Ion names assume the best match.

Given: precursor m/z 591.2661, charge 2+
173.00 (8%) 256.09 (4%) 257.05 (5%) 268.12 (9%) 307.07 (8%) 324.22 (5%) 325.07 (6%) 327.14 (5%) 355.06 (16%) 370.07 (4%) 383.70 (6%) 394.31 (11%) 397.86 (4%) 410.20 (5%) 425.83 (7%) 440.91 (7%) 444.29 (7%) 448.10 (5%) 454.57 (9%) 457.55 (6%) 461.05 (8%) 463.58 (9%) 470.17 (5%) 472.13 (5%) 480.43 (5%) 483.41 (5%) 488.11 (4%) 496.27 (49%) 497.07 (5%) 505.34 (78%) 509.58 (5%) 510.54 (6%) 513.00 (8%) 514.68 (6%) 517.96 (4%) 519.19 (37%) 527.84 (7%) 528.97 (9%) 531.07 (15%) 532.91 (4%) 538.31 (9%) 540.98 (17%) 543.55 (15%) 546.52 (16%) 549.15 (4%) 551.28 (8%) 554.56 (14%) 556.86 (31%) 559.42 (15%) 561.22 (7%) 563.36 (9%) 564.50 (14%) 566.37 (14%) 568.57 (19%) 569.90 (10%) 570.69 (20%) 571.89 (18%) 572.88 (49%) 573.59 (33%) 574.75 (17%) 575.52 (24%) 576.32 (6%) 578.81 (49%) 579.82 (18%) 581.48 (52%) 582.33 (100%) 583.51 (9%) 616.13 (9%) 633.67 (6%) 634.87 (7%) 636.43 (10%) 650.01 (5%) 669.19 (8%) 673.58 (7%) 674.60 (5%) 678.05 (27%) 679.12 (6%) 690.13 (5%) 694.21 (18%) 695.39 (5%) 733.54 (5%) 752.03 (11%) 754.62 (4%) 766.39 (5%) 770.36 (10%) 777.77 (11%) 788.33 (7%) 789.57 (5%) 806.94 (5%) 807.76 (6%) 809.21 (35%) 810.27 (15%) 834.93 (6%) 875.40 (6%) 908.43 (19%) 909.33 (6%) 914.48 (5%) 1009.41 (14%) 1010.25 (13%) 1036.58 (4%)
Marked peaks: 307.07 y2 +C(cam)K, 394.31 y3 +S, 531.07 y4 +H, 694.21 y5 +Y, 809.21 y6 +D, 908.43 y7 +V, 454.57 y7^2, 1009.41 y8 +T, 505.34 y8^2, 540.98 y9^2 +A, 173.00 b2 +TA, 488.11 b5 +TVD, 788.33 b7 +YH, 875.40 b8 +S, 256.09 b3-H2O, 355.06 b4-H2O, 470.17 b5-H2O, 770.36 b7-H2O, 582.33 precursor-H2O^2, 695.39 y5 13C, 810.27 y6 13C, 909.33 y7 13C
Matches:
- TATVDYHSC(cam)K	99%
Formula: C49H76N14O18S
Calculated monoisotopic mass: 1180.5183 Da
Error: -0.5 ppm
Intensity explained: 31%
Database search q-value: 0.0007
Taxon: Chlamydomonas reinhardtii
Neutral mass: 1180.518 Da
Order not fixed by the main ion series: C9-K10

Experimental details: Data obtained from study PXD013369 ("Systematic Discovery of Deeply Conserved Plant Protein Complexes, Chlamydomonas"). The sample comes from Chlamydomonas reinhardtii. Sample details: run type: fraction series; strain: UTEX 2337 (cell wall-less); material: whole cells; extract: nuclear extract (CelLytic PN kit); method: size exclusion fractionation (BioSep-SEC-s4000), Orbitrap Fusion; fraction: 14. Digestion enzyme: trypsin. Fragment tolerance: 0.5 m/z.